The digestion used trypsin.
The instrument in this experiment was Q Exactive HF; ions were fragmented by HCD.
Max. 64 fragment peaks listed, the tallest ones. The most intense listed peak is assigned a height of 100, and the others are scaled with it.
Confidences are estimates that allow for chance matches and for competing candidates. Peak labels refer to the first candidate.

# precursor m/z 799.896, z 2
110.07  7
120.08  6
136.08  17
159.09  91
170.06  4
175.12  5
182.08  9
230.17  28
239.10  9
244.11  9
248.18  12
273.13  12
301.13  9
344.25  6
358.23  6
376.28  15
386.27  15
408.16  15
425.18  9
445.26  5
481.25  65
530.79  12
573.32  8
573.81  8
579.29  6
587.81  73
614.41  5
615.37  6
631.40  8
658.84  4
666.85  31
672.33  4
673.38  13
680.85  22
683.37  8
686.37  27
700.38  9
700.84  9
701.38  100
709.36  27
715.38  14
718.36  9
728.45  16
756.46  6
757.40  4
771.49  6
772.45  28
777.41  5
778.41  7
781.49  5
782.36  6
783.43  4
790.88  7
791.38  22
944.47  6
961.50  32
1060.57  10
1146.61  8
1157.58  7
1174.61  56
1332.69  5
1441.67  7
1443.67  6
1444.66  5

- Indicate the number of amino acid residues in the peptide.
  A total of 11 residues.

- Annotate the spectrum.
  m/z 182.08: y1 +Y
m/z 239.10: y2 +G
m/z 425.18: y3 +W
m/z 386.27: b1 +(+229.16)-R
m/z 961.50: b6
m/z 481.25: b6^2
m/z 1060.57: b7 +V
m/z 530.79: b7^2
m/z 1174.61: b8 +N
m/z 587.81: b8^2
m/z 680.85: b9^2 +W
m/z 709.36: b10^2 +G
m/z 944.47: b6-NH3
m/z 1157.58: b8-NH3
m/z 579.29: b8-NH3^2
m/z 672.33: b9-NH3^2
m/z 700.84: b10-NH3^2
m/z 1146.61: a8
m/z 790.88: precursor-H2O^2
m/z 791.38: precursor-NH3^2
m/z 244.11: int(WG)
m/z 273.13: int(NW-CO)
m/z 301.13: int(NW)
m/z 120.08: F immonium
m/z 136.08: Y immonium
m/z 159.09: W immonium
m/z 230.17: intact tag

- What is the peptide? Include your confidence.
  (+229.16)-RPFSEDVNWGY
Certainty: confident

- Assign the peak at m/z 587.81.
  The ion b8^2 accounts for m/z 587.81: the first 8 residues (RPFSEDVN), charge 2+.